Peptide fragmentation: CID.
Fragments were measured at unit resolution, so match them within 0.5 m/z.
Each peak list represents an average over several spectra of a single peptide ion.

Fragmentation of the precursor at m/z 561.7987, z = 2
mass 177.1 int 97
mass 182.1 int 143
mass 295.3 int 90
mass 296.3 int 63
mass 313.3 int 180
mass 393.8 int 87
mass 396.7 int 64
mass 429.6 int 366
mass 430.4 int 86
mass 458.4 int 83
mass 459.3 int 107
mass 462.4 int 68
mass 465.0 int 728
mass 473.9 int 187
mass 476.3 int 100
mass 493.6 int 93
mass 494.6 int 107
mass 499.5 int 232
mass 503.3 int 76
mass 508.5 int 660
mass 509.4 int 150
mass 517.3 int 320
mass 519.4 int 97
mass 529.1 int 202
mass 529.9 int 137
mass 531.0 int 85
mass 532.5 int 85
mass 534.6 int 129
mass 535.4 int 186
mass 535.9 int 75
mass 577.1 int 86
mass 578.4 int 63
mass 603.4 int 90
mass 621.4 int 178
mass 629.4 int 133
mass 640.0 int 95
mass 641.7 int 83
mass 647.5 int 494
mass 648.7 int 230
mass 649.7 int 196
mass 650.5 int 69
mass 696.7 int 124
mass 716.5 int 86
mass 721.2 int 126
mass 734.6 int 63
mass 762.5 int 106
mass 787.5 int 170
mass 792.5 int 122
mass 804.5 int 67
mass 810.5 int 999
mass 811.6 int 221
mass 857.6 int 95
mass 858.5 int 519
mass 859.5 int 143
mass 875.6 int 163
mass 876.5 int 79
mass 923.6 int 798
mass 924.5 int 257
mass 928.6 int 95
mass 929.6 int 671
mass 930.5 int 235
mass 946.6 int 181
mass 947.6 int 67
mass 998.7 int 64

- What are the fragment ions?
  810.5 = y8; 923.6 = y9; 929.6 = b9-NH3; 858.5 = b8-NH3; 647.5 = y7; 517.3 = b10 2+; 924.5 = y9 13C; 930.5 = b9-NH3 13C; 811.6 = y8 13C; 946.6 = b9; 313.3 = b3; 787.5 = b7-NH3; 875.6 = b8; 182.1 = b2-H2O; 859.5 = b8-NH3 13C; 629.4 = y7-H2O; 792.5 = y8-H2O; 459.3 = b4-NH3; 476.3 = b4; 177.1 = y2; 928.6 = b9-H2O; 857.6 = b8-H2O; 295.3 = b3-H2O; 716.5 = b6-NH3; 458.4 = b4-H2O; 876.5 = b8 13C; 462.4 = y9 2+; 804.5 = b7; 947.6 = b9 13C; 396.7 = y8-H2O 2+

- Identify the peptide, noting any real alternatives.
  #1 QAIYTRAAASA [0.99]